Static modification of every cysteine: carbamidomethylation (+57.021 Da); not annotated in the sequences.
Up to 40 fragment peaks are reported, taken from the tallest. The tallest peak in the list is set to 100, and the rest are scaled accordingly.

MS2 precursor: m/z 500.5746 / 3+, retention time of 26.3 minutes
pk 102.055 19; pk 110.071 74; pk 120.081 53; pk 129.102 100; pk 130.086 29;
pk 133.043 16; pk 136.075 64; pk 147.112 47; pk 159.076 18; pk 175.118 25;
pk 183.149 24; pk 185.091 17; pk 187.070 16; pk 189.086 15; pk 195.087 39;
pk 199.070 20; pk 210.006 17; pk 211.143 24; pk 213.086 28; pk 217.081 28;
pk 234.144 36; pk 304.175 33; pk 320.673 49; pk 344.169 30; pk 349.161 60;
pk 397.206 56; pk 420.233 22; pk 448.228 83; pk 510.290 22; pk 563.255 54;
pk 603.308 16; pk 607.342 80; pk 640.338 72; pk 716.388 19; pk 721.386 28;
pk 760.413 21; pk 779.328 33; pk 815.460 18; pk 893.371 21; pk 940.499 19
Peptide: HGPGVDTDNPLYSK 99%
Formula: C65H98N18O23
Monoisotopic mass: 1498.7052 Da
Precursor error: -2.2 ppm
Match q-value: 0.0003
Protein match: Filamin-A-like (LOC116305872, A0A6P8IWE9)
Residues: 1232-1245
Peak labels:
147.112  y1
234.144  y2
397.206  y3
510.290  y4
607.342  y5
304.175  y5²⁺
721.386  y6
195.087  b2
349.161  b4
448.228  b5
563.255  b6
779.328  b8
893.371  b9
129.102  y1-H2O
130.086  y1-NH3
420.233  a5
183.149  int PL-CO
189.086  int DT-CO
199.070  int DT-H2O
211.143  int PL
217.081  int DT
110.071  imm(H)
136.075  imm(Y)

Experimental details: Biological source: Actinia fragacea. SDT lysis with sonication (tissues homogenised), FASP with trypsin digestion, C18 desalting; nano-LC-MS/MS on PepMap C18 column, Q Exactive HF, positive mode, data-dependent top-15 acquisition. Sample conditions: extract: SDT buffer protein extract, trypsin digest. Proteins were cut into peptides with trypsin. The instrument was Q Exactive HF, and the fragmentation method was HCD.